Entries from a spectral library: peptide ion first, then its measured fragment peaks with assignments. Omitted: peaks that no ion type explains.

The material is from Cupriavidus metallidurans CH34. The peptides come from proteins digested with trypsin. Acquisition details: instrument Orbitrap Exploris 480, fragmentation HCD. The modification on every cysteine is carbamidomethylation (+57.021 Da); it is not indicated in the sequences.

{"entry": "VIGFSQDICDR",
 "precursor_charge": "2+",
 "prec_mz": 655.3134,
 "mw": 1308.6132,
 "ms2": [[171.113, 47, "internal IG"], [175.119, 303, "y1"], [177.102, 93, "internal GF-CO"], [185.165, 887, "a2"], [201.124, 66, "internal DI-CO"], [205.097, 60, "internal GF"], [213.160, 277, "b2"], [216.097, 138, "internal SQ"], [229.118, 40, "internal DI"], [244.093, 76, "internal QD"], [270.181, 157, "b3"], [433.151, 45, "y3-NH3"], [450.175, 105, "y3"], [563.261, 224, "y4"], [678.291, 184, "y5"], [789.316, 60, "y6-NH3"], [806.352, 121, "y6"], [893.376, 425, "y7"], [1040.444, 88, "y8"], [1080.449, 64, "y9-NH3"], [1097.467, 1000, "y9"]]}
Reliability: 99%

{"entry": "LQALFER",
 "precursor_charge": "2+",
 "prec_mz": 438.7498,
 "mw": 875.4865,
 "ms2": [[101.071, 110, "Imm-Q"], [102.055, 175, "Imm-E"], [112.087, 95, "Imm-R-NH3"], [120.081, 1000, "Imm-F"], [175.119, 490, "y1"], [242.149, 214, "b2"], [304.165, 106, "y2"], [373.204, 134, "y6-H2O²⁺"], [451.236, 208, "y3"], [564.315, 275, "y4"], [573.333, 117, "b5"], [635.353, 707, "y5"], [746.382, 192, "y6-NH3"], [763.407, 124, "y6"]]}
Reliability: 99%